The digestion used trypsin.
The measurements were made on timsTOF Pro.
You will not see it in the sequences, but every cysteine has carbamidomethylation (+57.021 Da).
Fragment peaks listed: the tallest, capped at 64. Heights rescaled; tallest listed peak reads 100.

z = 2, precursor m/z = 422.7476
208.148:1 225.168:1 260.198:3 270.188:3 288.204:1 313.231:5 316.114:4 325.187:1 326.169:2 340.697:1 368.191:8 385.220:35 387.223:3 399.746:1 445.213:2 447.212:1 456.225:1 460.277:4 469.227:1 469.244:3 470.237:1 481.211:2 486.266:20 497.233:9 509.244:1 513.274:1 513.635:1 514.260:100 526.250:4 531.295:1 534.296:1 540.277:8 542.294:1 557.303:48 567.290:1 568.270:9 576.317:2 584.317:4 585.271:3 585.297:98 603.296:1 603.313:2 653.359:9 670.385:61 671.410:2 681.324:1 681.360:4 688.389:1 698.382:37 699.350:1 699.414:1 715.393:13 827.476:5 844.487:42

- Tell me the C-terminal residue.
  Lysine, symbol K.

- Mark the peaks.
  260.198	y2
460.277	y4
688.389	y6
270.188	b2
385.220	b3
514.260	b4
585.297	b5
698.382	b6
670.385	y6-H2O
368.191	b3-NH3
497.233	b4-NH3
567.290	b5-H2O
568.270	b5-NH3
681.360	b6-NH3
486.266	a4
557.303	a5
844.487	precursor
316.114	internal DEA

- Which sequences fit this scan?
  RIDEALK
Chance of being right: 99%
Alternatives: -